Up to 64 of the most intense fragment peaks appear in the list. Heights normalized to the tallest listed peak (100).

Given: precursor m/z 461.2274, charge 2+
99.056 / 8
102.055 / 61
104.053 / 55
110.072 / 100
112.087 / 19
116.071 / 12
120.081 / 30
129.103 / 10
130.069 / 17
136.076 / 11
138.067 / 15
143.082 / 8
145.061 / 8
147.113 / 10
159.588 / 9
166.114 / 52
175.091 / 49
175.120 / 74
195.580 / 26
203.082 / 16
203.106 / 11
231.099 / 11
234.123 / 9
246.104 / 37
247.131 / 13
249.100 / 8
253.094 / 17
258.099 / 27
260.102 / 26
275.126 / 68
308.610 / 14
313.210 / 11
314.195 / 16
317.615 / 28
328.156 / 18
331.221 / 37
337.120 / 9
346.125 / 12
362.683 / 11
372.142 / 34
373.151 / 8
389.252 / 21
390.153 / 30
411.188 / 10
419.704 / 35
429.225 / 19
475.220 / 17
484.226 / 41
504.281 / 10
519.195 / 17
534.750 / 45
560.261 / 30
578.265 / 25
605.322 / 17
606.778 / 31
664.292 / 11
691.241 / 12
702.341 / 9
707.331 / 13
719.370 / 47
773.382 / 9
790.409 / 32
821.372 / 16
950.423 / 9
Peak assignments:
* 175.120 = y1 +R
* 389.252 = y3 +LT
* 504.281 = y4 +D
* 605.322 = y5 +T
* 719.370 = y6 +N
* 790.409 = y7 +A
* 203.082 = b2 +MA
* 702.341 = y6-NH3
* 773.382 = y7-NH3
* 175.091 = a2
* 104.053 = imm(M)
* 112.087 = imm(R-NH3)
Suggested sequence: MANTDLTR [0.99]
Modifications: none
Precursor mass error: +1.8 ppm
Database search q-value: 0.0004
Order not shown by the fragments: L6-T7

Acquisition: Sampled organism(s): Bombyx mori. Experimental condition: material: whole animal; time: pupa, day 3 post-pupation; stage: pupa. Proteins were proteolysed with trypsin. Measured on Orbitrap Exploris 480 (HCD).